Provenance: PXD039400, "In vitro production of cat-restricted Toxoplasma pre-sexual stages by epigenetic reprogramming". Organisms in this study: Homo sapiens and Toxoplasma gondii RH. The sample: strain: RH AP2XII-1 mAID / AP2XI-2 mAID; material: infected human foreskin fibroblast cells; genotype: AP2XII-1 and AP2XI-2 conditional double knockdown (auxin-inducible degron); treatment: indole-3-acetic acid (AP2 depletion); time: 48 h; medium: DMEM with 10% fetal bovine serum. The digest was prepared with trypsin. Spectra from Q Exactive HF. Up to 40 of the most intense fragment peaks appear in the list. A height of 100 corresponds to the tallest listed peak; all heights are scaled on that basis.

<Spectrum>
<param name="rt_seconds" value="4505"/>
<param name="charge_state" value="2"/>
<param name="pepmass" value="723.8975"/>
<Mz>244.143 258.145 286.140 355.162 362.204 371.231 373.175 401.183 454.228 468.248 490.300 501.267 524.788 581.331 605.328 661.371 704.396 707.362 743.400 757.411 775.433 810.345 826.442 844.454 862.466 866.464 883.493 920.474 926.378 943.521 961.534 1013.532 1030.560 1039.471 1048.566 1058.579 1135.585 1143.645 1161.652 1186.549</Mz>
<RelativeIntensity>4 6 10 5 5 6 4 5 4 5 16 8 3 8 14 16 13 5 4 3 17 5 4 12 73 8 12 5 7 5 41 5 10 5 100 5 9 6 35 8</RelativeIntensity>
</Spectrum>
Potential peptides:
- N[Deamidated]GILSVSAVDKGTGK	very likely
Modified residues: deamidation on N1
Calculated mass: 1445.7726 Da
Cleavages seen: 9 of 14
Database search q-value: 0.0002
Observed mass: 1445.780 Da
Residues the ladder does not order: N1-I3, G12-K15
Interpreted peaks: y4 362.204; y5 490.300; y6 605.328; y7 704.396; y8 775.433; y9 862.466; y10 961.534; y11 1048.566; y11^2+ 524.788; y12 1161.652; y12^2+ 581.331; b3 286.140; b8 743.400; y9-H2O 844.454; y10-H2O 943.521; y11-H2O 1030.560; y12-H2O 1143.645; b5-H2O 468.248; a3 258.145; int(GILS) 371.231; int(SAVD) 373.175